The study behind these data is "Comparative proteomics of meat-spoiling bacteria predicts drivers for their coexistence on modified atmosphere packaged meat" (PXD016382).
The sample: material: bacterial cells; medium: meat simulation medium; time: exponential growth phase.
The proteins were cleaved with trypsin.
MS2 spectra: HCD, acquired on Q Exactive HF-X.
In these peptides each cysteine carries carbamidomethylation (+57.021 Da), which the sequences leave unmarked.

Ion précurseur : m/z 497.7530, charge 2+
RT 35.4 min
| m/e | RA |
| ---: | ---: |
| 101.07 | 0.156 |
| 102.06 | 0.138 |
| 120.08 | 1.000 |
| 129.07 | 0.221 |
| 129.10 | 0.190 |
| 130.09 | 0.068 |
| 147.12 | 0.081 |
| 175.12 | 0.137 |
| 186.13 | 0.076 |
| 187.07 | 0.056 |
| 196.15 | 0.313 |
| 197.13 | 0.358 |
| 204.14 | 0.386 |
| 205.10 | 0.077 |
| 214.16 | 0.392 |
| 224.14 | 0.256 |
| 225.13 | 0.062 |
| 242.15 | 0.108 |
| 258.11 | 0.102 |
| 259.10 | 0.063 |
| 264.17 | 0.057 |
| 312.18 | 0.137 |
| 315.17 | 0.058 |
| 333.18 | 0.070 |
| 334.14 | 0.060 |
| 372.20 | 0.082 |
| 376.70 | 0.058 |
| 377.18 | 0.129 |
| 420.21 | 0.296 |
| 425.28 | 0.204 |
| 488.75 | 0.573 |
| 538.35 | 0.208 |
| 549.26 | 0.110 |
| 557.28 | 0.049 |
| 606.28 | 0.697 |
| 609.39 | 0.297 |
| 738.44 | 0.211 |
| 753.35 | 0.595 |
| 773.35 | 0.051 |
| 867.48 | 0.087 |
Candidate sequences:
* QLFGESEGK (high)
Mods: none
Chemical formula: C43H67N11O16
Mass error: +14.8 ppm
Explained intensity: 70%
Bonds covered: 7 of 8
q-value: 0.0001
Neutral mass: 993.491 Da
Annotated peaks: {"y_1": 147.12, "y_2": 204.14, "y_3": 333.18, "y_4": 420.21, "y_5": 549.26, "y_6": 606.28, "y_7": 753.35, "y_7++": 377.18, "b_2": 242.15, "y_1-H2O": 129.10, "y_1-NH3": 130.09, "y_2-H2O": 186.13, "y_3-H2O": 315.17, "b_2-H2O": 224.14, "b_2-NH3": 225.13, "b_3-NH3": 372.20, "b_5-H2O": 557.28, "a_1": 101.07, "a_2": 214.16, "prec-H2O++": 488.75, "GE internal": 187.07, "FG internal": 205.10, "FGE internal": 334.14, "imm E": 102.06, "imm F": 120.08}